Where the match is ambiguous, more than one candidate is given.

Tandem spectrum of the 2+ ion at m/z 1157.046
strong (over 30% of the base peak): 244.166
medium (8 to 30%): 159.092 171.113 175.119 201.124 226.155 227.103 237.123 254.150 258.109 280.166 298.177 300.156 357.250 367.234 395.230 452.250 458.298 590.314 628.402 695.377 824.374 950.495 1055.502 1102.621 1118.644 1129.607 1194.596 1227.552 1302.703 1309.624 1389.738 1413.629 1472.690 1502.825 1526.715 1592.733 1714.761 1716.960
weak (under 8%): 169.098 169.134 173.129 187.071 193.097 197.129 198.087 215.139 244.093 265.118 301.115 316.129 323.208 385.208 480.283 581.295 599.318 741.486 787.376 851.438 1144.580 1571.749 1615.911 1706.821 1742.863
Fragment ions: y6 = 695.377 | y10 = 1055.502 | y12 +GD = 1227.552 | y13 +W = 1413.629 | y14 +I = 1526.715 | y16 +GM = 1714.761 | b2 +GL = 171.113 | b3 +E = 300.156 | b5 +WL = 599.318 | b7 +GM = 787.376 | W immonium = 159.092
Leading candidate: GLEWLGMIWGDGSTDYNSALK (fairly high, 90%)
Modifications: none | Elemental formula: C104H153N25O33S | Calculated monoisotopic mass: 2312.0783 Da | Share of listed intensity explained: 17% | Bond coverage: 8 of 20 | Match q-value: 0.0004 | Stretches of unproven order: G1-L2, W4-L5, G6-M7, G10-D11, G12-D15, Y16-K21

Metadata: The enzyme used for digestion was trypsin. What were the spectra measured on? Q Exactive.